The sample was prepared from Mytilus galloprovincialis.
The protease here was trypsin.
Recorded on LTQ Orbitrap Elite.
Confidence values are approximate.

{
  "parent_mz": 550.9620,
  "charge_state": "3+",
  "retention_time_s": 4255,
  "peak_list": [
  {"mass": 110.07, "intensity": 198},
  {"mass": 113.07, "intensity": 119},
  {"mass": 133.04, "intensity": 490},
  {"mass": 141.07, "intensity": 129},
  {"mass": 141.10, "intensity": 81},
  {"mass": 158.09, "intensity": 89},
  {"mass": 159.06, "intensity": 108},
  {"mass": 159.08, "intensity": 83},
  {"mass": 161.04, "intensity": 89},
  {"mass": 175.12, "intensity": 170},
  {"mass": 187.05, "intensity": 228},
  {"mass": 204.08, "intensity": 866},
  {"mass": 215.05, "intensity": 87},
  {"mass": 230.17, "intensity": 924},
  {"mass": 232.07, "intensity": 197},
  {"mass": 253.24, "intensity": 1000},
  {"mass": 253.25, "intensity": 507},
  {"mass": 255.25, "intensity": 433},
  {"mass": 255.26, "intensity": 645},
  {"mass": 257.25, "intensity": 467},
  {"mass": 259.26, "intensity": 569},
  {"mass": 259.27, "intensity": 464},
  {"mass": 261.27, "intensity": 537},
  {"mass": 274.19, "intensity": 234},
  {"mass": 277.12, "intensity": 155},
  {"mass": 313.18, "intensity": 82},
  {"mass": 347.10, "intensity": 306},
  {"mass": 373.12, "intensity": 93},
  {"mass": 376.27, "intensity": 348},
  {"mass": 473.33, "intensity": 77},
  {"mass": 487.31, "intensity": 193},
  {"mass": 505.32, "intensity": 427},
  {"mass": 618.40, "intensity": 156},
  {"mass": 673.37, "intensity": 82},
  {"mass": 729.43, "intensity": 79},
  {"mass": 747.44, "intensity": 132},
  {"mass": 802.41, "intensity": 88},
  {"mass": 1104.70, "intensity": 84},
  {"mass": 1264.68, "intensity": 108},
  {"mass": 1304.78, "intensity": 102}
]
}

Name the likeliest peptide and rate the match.
C[Carbamidomethyl]ADAEK[TMT6plex]EIEK[TMT6plex]
Match probability: 0.99

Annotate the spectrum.
intact tag 230.17 | a2 204.08 | a1 133.04 | y2 505.32 | y1 376.27 | b3 347.10 | b2 232.07 | y2-H2O 487.31 | y3 618.40 | y4 747.44 | y7 1304.78 | y5 1104.70 | internal DAEK[TMT6plex] 673.37 | y4-H2O 729.43

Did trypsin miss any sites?
Uncut after K6; total 1.